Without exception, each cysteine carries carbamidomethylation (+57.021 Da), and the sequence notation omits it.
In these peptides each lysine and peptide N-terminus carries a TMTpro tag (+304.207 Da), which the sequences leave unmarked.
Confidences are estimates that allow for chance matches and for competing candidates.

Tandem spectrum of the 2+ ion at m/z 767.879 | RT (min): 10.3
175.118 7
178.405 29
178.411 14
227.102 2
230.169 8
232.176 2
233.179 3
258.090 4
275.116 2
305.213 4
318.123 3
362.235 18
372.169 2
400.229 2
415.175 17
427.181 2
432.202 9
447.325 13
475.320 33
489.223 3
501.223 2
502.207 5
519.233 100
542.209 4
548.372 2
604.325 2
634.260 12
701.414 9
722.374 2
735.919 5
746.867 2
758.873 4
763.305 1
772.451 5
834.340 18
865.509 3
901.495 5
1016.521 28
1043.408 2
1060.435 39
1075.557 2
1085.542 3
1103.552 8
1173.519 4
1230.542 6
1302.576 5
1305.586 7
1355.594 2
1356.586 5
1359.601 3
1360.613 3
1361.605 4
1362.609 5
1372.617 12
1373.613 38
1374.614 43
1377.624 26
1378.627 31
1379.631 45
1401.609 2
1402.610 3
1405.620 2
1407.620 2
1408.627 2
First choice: GLPEAEDSPCR 0.99
Mods: only the fixed ones
Calculated monoisotopic mass: 1533.7418 Da
Protein match: Retinoic acid-induced protein 1 (RAI1, Q7Z5J4)
Protein's organism: Homo sapiens
Order not shown by the fragments: P3-E4, P9-C10
Ion assignments:
m/z 175.118: y1 +R
m/z 432.202: y3 +PC
m/z 519.233: y4 +S
m/z 634.260: y5 +D
m/z 763.305: y6 +E
m/z 834.340: y7 +A
m/z 1060.435: y9 +PE
m/z 1173.519: y10 +L
m/z 362.235: b1 +G
m/z 475.320: b2 +L
m/z 701.414: b4 +PE
m/z 772.451: b5 +A
m/z 901.495: b6 +E
m/z 1016.521: b7 +D
m/z 1103.552: b8 +S
m/z 318.123: y2-NH3
m/z 415.175: y3-NH3
m/z 501.223: y4-H2O
m/z 502.207: y4-NH3
m/z 1043.408: y9-NH3
m/z 1085.542: b8-H2O
m/z 447.325: a2
m/z 1075.557: a8
m/z 758.873: parent-H2O²⁺
m/z 227.102: int PE
m/z 258.090: int PC
m/z 427.181: int PEAE
m/z 542.209: int PEAED
m/z 305.213: cleaved tag

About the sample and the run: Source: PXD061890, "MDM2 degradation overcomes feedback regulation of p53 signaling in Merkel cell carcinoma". Sample species: Homo sapiens. The digestion used trypsin. Fragmentation was carried out by HCD, with Orbitrap Fusion Lumos as the instrument.